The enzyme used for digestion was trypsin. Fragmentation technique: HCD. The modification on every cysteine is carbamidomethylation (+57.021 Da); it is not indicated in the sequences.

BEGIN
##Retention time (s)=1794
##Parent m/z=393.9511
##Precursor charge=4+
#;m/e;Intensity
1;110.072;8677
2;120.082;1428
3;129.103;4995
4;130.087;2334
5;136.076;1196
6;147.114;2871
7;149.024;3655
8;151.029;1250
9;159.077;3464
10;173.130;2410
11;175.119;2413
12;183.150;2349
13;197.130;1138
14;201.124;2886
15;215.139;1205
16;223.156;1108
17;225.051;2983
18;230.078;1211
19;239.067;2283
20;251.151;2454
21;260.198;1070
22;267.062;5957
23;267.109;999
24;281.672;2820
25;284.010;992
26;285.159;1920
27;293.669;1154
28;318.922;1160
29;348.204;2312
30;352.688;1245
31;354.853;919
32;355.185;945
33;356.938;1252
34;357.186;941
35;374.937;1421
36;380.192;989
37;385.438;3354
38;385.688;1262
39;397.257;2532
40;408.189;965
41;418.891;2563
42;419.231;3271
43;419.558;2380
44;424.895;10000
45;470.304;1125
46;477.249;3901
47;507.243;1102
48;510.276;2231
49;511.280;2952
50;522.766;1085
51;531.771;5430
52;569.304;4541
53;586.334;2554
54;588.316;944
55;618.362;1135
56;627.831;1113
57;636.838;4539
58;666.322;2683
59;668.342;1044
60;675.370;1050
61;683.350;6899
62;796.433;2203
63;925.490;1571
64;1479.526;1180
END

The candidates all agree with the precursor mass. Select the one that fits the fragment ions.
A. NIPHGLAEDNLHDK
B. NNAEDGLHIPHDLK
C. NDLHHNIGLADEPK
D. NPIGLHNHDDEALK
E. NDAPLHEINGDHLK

E, namely NDAPLHEINGDHLK.

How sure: 99%
Ions assigned:
- y1, 147.114
- y2, 260.198
- y3, 397.257
- y5, 569.304
- y5++, 285.159
- y6, 683.350
- y7, 796.433
- y8, 925.490
- y9++, 531.771
- y9+++, 354.853
- y10++, 588.316
- y11++, 636.838
- y11+++, 424.895
- y11++++, 318.922
- b2, 230.078
- y1-H2O, 129.103
- y1-NH3, 130.087
- y6-NH3, 666.322
- y9-H2O++, 522.766
- y11-H2O++, 627.831
- int LH-CO, 223.156
- int LH, 251.151
- int HE, 267.109
- int PLH, 348.204
- int LHE, 380.192
- int PLHE, 477.249
- imm. H, 110.072
- y9+++ isotope, 355.185